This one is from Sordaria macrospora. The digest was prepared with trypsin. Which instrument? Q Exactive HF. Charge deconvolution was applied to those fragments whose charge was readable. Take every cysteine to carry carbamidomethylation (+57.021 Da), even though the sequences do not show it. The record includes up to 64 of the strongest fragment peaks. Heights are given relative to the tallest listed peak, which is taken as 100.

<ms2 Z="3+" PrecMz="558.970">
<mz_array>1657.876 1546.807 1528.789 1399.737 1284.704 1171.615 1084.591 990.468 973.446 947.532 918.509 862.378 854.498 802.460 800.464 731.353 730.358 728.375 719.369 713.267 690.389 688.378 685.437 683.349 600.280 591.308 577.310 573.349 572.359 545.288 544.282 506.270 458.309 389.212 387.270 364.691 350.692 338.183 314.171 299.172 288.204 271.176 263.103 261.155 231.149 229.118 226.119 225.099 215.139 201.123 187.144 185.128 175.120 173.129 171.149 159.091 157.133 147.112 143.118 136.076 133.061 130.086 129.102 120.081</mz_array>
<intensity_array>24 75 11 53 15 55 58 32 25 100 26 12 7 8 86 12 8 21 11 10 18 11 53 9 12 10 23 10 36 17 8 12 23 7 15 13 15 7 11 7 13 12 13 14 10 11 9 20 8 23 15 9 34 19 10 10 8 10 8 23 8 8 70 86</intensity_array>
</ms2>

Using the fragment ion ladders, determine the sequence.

The precursor at m/z 558.970 with charge 3+ has a neutral mass of 1673.888 Da.

y series | from C-terminus | start H2O + H+ (19.018):
y1 175.120: +156.102 = R
y2 288.204: +113.084 = L/I
y3 387.270: +99.066 = V
y4 458.309: +71.039 = A
y5 572.359: +114.050 = N
y6 685.437: +113.078 = L/I
y7 800.464: +115.027 = D
y8 947.532: +147.068 = F
y9 1084.591: +137.059 = H
y10 1171.615: +87.024 = S
y11 1284.704: +113.089 = L/I
y12 1399.737: +115.033 = D
y13 1546.807: +147.070 = F
Difference between MH+ and the last y ion: 128.09 = K

Reading the b ions from the N-terminus, with a proton (1.007) as the start:
b? 591.308: +590.301 = an unassigned stretch
b? 728.375: +137.067 = H
b? 990.468: +262.093 = maybe D + F, or M + M; order not shown

We match the spectrum to KFDISHFDLNAVIR, calculated mass 1673.889 Da. Caveat: nothing in these steps tells L from I.

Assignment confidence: almost certain
What each peak is: 175.120 y1 | 288.204 y2 | 387.270 y3 | 458.309 y4 | 572.359 y5 | 685.437 y6 | 800.464 y7 | 947.532 y8 | 1084.591 y9 | 1171.615 y10 | 1284.704 y11 | 1399.737 y12 | 1546.807 y13 | 591.308 b5 | 728.375 b6 | 364.691 b6++ | 990.468 b8 | 271.176 y2-NH3 | 577.310 y10-H2O++ | 1528.789 y13-H2O | 973.446 b8-NH3 | 173.129 int. IS-CO | 201.123 int. IS | 225.099 int. SH | 229.118 int. DI | 263.103 int. FD | 299.172 int. LNA | 338.183 int. ISH | 120.081 imm F